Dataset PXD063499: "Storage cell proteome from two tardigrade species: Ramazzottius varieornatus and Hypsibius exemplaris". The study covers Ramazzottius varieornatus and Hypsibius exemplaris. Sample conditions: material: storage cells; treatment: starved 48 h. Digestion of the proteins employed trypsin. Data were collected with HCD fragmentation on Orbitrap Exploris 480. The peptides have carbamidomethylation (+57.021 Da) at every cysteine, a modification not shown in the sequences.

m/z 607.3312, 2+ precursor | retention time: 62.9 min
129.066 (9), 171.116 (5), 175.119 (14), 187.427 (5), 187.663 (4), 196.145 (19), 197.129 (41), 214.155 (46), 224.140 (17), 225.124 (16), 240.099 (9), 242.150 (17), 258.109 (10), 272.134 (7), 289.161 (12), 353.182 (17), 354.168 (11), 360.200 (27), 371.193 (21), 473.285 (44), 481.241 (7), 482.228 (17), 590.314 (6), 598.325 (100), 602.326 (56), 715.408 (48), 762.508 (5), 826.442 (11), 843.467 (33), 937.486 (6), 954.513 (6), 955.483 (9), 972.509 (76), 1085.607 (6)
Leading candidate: QLEQLELANR
Probability: 0.99
Modified residues: none; Formula: C51H88N16O18; Monoisotopic mass: 1212.6463 Da; Intensity explained: 86%; Bonds covered: 9 of 9; Source protein: Eukaryotic translation initiation factor 2 subunit 1 (BV898_14636, A0A9X6N9R7); Precursor neutral mass: 1212.648 Da; Residues the ladder does not order: none
Peaks accounted for: 175.119 = y_1 +R, 289.161 = y_2 +N, 360.200 = y_3 +A, 473.285 = y_4 +L, 602.326 = y_5 +E, 715.408 = y_6 +L, 843.467 = y_7 +Q, 972.509 = y_8 +E, 1085.607 = y_9 +L, 242.150 = b_2 +QL, 371.193 = b_3 +E, 272.134 = y_2-NH3, 826.442 = y_7-NH3, 955.483 = y_8-NH3, 224.140 = b_2-H2O, 225.124 = b_2-NH3, 353.182 = b_3-H2O, 354.168 = b_3-NH3, 481.241 = b_4-H2O, 482.228 = b_4-NH3, 214.155 = a_2, 598.325 = precursor-H2O++, 240.099 = EQ-H2O internal, 258.109 = EQ internal